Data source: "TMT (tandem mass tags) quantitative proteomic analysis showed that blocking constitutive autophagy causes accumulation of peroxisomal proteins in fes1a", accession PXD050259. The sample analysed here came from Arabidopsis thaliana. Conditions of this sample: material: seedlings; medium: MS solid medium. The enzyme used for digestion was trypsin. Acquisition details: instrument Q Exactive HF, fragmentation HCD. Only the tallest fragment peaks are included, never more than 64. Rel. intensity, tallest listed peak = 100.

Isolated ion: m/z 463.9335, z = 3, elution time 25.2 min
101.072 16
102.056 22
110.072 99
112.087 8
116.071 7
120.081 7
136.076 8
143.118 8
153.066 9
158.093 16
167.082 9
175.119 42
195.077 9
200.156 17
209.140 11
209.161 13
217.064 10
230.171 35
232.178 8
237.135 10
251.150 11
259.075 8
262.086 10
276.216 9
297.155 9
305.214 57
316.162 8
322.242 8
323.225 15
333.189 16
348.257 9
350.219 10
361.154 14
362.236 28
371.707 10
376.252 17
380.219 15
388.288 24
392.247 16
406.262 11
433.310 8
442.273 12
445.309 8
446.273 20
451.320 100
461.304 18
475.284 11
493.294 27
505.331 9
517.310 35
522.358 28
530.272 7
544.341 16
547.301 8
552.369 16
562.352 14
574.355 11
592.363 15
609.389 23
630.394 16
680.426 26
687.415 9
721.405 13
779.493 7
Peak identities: {"immonium H": 110.07, "b2": 262.09, "b3-CH4SO": 297.16, "tag ion": 305.21, "internal VIH": 350.22, "b3": 361.15, "y1-H2O": 433.31, "y1": 451.32, "b5-CH4SO": 547.30, "y2": 552.37, "y3-NH3": 592.36, "y3": 609.39, "y4": 680.43, "y5": 779.49}
Peptide: M[+15.9949]NVIHVAGTK[+304.2071]
Probability: 95%
Modified residues: oxidation on M1 and a TMTpro tag on K10
Formula: C54[13C]7H105N15[15N]2O17S
Monoisotopic mass: 1388.7771 Da
Explained intensity: 36%
Observed mass: 1388.779 Da